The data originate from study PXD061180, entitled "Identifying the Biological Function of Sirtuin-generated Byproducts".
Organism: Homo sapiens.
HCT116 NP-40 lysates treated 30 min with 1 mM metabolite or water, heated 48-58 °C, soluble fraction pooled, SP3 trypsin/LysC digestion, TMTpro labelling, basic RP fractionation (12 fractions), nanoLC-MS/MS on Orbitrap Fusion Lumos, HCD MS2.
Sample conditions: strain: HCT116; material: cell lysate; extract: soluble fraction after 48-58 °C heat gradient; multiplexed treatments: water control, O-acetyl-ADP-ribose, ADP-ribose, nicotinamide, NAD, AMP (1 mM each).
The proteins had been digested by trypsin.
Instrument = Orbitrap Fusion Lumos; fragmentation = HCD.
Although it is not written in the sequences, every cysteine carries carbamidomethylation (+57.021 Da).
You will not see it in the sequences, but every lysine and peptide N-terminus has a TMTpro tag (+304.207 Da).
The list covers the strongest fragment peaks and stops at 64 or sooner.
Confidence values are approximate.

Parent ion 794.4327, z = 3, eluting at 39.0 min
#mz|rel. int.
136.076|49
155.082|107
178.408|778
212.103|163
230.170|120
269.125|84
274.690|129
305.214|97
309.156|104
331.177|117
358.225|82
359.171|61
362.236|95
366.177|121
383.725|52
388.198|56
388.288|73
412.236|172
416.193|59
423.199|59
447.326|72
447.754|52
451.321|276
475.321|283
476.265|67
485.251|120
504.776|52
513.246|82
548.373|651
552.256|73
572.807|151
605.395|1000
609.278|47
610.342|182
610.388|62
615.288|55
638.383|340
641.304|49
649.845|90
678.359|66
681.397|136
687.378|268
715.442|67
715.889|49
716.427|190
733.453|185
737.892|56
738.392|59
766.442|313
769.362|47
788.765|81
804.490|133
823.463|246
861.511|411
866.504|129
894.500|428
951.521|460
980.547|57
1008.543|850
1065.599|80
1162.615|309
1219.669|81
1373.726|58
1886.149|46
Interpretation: GLYQGAGGPGPGGFGAQGPK
P(correct): 99%
Mass error: -0.9 ppm; Explained intensity: 75%; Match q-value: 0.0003; Taxon: Homo sapiens
Labelled peaks: {"Imm-Y": 136.08, "GP internal": 155.08, "GGP internal": 212.10, "GGPG internal": 269.13, "y2^2": 274.69, "intact tag": 305.21, "GPGP internal": 309.16, "PGGF internal": 359.17, "b1": 362.24, "PGPGG internal": 366.18, "PGGFG internal": 416.19, "a2": 447.33, "y1": 451.32, "b2": 475.32, "PGPGGF internal": 513.25, "y2": 548.37, "y3": 605.40, "y10^2": 610.34, "a3": 610.39, "b3": 638.38, "y12^2": 687.38, "y4-18": 715.44, "y13^2": 715.89, "y4-17": 716.43, "y4": 733.45, "b4": 766.44, "p-17^3": 788.77, "y5": 804.49, "b5": 823.46, "y6": 861.51, "a6": 866.50, "b6": 894.50, "b7": 951.52, "a8": 980.55, "b8": 1008.54, "y8": 1065.60, "b10": 1162.62, "y10": 1219.67}